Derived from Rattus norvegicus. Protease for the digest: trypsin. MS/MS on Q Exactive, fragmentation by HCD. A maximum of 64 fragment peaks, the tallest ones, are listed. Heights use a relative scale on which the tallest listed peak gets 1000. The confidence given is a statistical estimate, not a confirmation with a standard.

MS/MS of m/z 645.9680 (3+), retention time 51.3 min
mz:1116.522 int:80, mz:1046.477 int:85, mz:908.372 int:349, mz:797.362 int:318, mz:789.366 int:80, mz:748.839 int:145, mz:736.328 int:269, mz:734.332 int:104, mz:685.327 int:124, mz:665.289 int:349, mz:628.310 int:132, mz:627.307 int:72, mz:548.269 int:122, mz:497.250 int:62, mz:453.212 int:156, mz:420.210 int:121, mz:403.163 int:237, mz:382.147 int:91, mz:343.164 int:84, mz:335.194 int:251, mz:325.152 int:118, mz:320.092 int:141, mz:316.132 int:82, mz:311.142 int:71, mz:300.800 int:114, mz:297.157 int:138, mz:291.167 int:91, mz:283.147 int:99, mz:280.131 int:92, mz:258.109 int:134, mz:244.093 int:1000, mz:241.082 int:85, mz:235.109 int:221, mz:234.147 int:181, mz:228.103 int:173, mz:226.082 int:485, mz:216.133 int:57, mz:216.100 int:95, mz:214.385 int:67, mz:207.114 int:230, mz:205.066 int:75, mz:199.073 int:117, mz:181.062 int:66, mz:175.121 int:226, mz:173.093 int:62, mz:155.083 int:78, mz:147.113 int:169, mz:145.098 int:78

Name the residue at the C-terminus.
Lysine, symbol K.

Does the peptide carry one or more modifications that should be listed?
Yes. Modification(s): carbamidomethylation on C10.

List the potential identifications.
ENVPPGPEAC[Carbamidomethyl]SIHQEGSK
Certainty: 0.99
Next best: none

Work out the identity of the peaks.
m/z 147.113: y1
m/z 155.083: int. PG
m/z 216.100: a2
m/z 216.133: y2-H2O
m/z 226.082: b2-H2O
m/z 234.147: y2
m/z 244.093: b2
m/z 258.109: int. QE
m/z 291.167: y3
m/z 325.152: b3-H2O
m/z 343.164: b3
m/z 420.210: y4
m/z 548.269: y5
m/z 685.327: y6
m/z 748.839: y14++
m/z 797.362: y15++
m/z 1116.522: y10